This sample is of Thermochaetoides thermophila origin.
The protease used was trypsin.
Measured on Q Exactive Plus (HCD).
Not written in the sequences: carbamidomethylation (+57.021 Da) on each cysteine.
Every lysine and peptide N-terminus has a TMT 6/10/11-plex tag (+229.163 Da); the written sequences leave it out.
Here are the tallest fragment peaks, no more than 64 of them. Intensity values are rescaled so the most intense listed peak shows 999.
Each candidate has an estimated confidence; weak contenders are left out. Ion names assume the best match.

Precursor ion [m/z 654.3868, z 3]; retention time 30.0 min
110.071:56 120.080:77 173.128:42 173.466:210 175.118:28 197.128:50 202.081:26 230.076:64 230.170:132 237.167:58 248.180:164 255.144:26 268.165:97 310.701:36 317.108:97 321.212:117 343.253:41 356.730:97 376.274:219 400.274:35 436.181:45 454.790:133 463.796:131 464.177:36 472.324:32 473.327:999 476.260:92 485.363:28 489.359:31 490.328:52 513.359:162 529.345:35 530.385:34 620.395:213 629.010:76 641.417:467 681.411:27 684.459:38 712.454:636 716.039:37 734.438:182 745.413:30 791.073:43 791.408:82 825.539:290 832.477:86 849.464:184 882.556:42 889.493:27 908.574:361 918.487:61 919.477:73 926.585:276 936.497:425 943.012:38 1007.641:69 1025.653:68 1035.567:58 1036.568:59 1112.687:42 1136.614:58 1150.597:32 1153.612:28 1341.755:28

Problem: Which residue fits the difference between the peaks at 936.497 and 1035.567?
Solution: Gap 99.070: valine (V), residue mass 99.068.

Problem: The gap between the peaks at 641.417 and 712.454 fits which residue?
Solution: The peaks are 71.037 apart, matching alanine (A) with residue mass 71.037.

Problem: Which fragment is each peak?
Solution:
376.274	y1
473.327	y2
237.167	y2^2
620.395	y3
310.701	y3^2
734.438	y4
849.464	y5
936.497	y6
1035.567	y7
1136.614	y8
343.253	b1
400.274	b2
513.359	b3
641.417	b4
712.454	b5
825.539	b6
926.585	b7
1025.653	b8
1112.687	b9
1341.755	b11
918.487	y6-H2O
919.477	y6-NH3
908.574	b7-H2O
1007.641	b8-H2O
485.363	a3
684.459	a5
202.081	internal-N(+0.98)N-CO
230.076	internal-N(+0.98)N
317.108	internal-SN(+0.98)N
464.177	internal-SN(+0.98)NF
120.080	immonium F
230.170	tag ion
1036.568	y7 isotope

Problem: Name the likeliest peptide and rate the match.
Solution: LGLQALTVSN(+0.98)NFPK [95%]; else LGLQALTVSNN(+0.98)FPK [5%]

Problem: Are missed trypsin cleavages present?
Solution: None were missed.

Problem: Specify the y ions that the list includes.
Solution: y1, y2, y3, y4, y5, y6, y7 and y8.